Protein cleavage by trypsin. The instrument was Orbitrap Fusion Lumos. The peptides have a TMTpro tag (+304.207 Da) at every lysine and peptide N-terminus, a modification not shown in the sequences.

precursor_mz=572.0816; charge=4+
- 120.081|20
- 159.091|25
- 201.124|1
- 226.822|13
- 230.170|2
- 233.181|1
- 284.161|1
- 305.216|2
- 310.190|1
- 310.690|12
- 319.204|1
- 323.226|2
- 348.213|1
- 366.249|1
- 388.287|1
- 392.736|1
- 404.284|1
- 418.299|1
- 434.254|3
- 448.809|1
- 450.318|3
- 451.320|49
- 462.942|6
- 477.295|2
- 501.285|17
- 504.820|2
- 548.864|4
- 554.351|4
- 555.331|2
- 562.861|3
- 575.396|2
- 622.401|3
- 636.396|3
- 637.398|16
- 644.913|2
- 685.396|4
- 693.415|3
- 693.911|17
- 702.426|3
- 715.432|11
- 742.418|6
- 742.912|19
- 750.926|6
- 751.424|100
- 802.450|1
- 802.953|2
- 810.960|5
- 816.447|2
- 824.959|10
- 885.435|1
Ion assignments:
* 451.320 = y1
* 637.398 = y2
* 319.204 = y2^2+
* 392.736 = y3^2+
* 562.861 = b7^2+
* 636.396 = b8^2+
* 693.911 = b9^2+
* 462.942 = b9^3+
* 751.424 = b10^2+
* 501.285 = b10^3+
* 824.959 = b11^2+
* 310.690 = y2-NH3^2+
* 504.820 = b6-NH3^2+
* 554.351 = b7-NH3^2+
* 685.396 = b9-NH3^2+
* 742.418 = b10-H2O^2+
* 742.912 = b10-NH3^2+
* 816.447 = b11-NH3^2+
* 201.124 = internal TV
* 120.081 = F immonium
* 159.091 = W immonium
* 305.216 = tag ion
Possible sequences:
#1 RRPPITVFDDFWK	fairly high, 95%
Modified residues: only the fixed ones | Monoisotopic mass: 2284.2978 Da | Precursor mass error: -0.2 ppm | Share of listed intensity explained: 80% | Backbone bonds with an ion: 6 of 12 | Measured neutral mass: 2284.297 Da | Order not shown by the fragments: R1-V7